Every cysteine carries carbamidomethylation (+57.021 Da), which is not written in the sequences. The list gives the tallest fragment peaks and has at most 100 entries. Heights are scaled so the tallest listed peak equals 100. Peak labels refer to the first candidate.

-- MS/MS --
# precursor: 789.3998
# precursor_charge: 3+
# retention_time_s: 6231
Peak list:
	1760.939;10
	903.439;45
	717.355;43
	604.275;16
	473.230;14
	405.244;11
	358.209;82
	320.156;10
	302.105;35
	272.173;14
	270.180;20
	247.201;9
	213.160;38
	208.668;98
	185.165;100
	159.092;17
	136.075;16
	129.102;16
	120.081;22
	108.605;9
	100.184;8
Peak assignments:
- 358.209: y3 +PNK
- 473.230: y4 +D
- 604.275: y5 +M
- 717.355: y6 +L
- 903.439: y7 +W
- 213.160: b2 +VI
- 270.180: b3 +G
- 129.102: y1-H2O
- 185.165: a2
- 120.081: Imm-F
- 136.075: Imm-Y
- 159.092: Imm-W
Possible peptides: {"VIGYVFDKDAAGNLWLMDPNK": "90%"}
Molecular formula: C109H164N26O31S | Calculated mass: 2365.1777 Da | Error: -0.0 ppm | Matched intensity: 68% | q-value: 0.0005 | Protein match: Glyoxalase (BSQ49_10685, A0A3Q8CZ90) | Species: Liquorilactobacillus hordei | Observed mass: 2365.178 Da | Order not fixed by the main ion series: V1-I2, Y4-L14, P19-K21

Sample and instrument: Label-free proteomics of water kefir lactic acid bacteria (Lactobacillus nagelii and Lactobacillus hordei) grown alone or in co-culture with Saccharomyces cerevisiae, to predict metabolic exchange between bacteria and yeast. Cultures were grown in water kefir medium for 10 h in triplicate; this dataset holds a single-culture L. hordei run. Sample conditions: organism: Liquorilactobacillus hordei; strain: TMW 1.1822; material: whole culture cells; treatment: none (single culture); time: 10 hour; medium: water kefir medium. Protein digestion was performed with trypsin. MS2 spectra: HCD, acquired on Q Exactive HF.